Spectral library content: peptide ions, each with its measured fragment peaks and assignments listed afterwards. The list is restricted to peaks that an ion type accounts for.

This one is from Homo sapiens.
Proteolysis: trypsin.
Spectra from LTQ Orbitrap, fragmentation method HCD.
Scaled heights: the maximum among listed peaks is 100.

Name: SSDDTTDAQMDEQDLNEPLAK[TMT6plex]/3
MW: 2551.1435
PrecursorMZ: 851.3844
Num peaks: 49
101.0705 2 Q immonium
102.0544 5 E immonium
147.0760 2 a2+
175.0709 2 b2+
183.1491 15 internal-PL-CO
187.0708 2 internal-DA
199.0712 2 internal-DT-H2O
200.1026 2 internal-AQ
211.1435 6 internal-PL
216.0976 2 internal-QD-CO
217.0812 5 internal-DT
227.0658 2 internal-DE-H2O
227.1017 3 internal-EP
228.1335 2 internal-LN
230.1698 17 tag ion
240.0973 4 internal-EQ-H2O
244.0928 12 internal-QD
245.0759 8 internal-DE
247.0738 1 internal-MD
258.1074 2 internal-EQ
272.0867 4 b3-H2O+
280.7002 2 y3++
314.0959 3 internal-DDT-H2O
315.1288 2 internal-DAQ
318.0927 2 internal-SDD
329.2278 17 y4++
332.1077 2 internal-DDT
341.1459 2 internal-NEP
355.1238 7 internal-DEQ-H2O
357.1754 4 internal-QDL
373.1340 5 internal-DEQ
376.1150 2 internal-MDE
376.2748 42 y1+
405.1245 2 b4+
447.3119 56 y2+
472.2036 2 internal-DLNE
488.1623 9 b5-H2O+
506.1723 7 b5+
560.3960 26 y3+
589.2093 2 b6-H2O+
657.4484 100 y4+
704.2367 2 b7-H2O+
768.4781 6 y5-H2O+
775.2749 2 b8-H2O+
786.4943 8 y5+
883.5060 2 y6-NH3+
900.5341 9 y6+
921.3424 3 b9+
922.3510 4 b9+ isotope
Probability correct: 0.99

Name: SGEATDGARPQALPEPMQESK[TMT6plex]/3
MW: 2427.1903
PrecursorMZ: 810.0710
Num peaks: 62
101.0705 6 Q immonium
102.0548 14 E immonium
145.0606 23 b2+
173.0914 6 internal-AT
187.0709 10 internal-GE
199.1077 15 internal-PE-CO
201.0873 15 internal-EA
201.1054 30 internal-PM-CO
226.1182 5 internal-PQ
227.1022 27 internal-PE
229.1003 20 internal-PM
230.1700 30 tag ion
246.1079 5 a3+
256.0921 5 b3-H2O+
258.1081 13 internal-QE
260.1059 7 internal-MQ
274.1035 35 b3+
297.1555 10 internal-PQA
324.1551 13 internal-PEP
327.1289 6 b4-H2O+
345.1398 17 b4+
351.7025 21 y4-H2O++
357.1592 24 internal-PMQ
360.7072 11 y4++
376.2750 41 y1+
428.1771 7 b5-H2O+
446.1873 8 b5+
463.3070 91 y2+
465.7490 4 y6-H2O++
466.2402 11 y6-NH3++
474.7537 69 y6++
486.1996 10 internal-EPMQ
562.2605 8 b12-H2O++
571.2637 6 b12++
574.3382 9 y3-H2O+
578.7969 6 y8-H2O++
587.8005 8 y8++
592.3493 77 y3+
627.8071 5 b13++
702.4004 9 y4-H2O+
703.3808 24 y4-NH3+
720.4074 79 y4+
845.3734 16 b9+
851.4474 25 y5+
905.9820 4 y14++
931.4816 5 y6-NH3+
934.4968 23 y15++
948.5005 100 y6+
983.5001 9 y16-NH3++
992.0087 21 y16++
1042.5339 22 y17++
1059.5277 6 y7-H2O+
1077.5453 9 y7+
1113.5266 11 a12+
1141.5183 18 b12+
1174.5939 41 y8+
1226.6096 41 a13+
1254.6044 42 b13+
1452.7057 11 a15+
1453.7118 12 a15+ isotope
1480.6960 18 b15+
1481.7037 18 b15+ isotope
Probability correct: 0.99

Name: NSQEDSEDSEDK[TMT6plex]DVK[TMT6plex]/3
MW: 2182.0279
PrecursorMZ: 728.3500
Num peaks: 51
101.0708 22 Q immonium
174.0871 18 a2+
175.0712 4 internal-DS-CO
184.0714 6 b2-H2O+
185.0554 6 b2-NH3+
198.0871 4 internal-SQ-H2O
199.0712 8 internal-SE-H2O
202.0820 20 b2+
203.0660 4 internal-DS
216.0976 17 internal-SQ
217.0817 3 internal-SE
230.1133 4 internal-QE-CO
230.1700 30 tag ion
240.0975 5 internal-QE-H2O
258.1078 9 internal-QE
312.1300 14 b3-H2O+
313.1139 13 b3-NH3+
314.0975 4 internal-EDS-H2O
330.1404 21 b3+
332.1093 4 internal-EDS
345.1398 5 internal-SQE
355.1237 10 internal-QED-H2O
373.1352 5 internal-QED
376.2751 35 y1+
442.1563 6 b4-NH3+
459.1825 5 b4+
473.2878 5 internal-DK[TMT6plex]
474.3169 75 y4++
475.3446 50 y2+
531.8306 33 y5++
587.3465 4 y6-H2O++
590.3704 16 y3+
596.3508 22 y6++
630.8607 4 y7-H2O++
639.8674 92 y7++
688.3788 7 y8-H2O++
688.8737 8 y8-NH3++
689.3659 8 internal-SEDK[TMT6plex]
697.3808 69 y8++
752.8964 13 y9-H2O++
761.9018 39 y9++
796.4128 12 y10-H2O++
805.4177 94 y10++
853.9266 15 y11-H2O++
862.9312 100 y11++
918.4460 37 y12-H2O++
927.4521 82 y12++
947.6263 4 y4+
982.4734 6 y13-H2O++
982.9698 20 y13-NH3++
991.4804 10 y13++
Probability correct: 0.99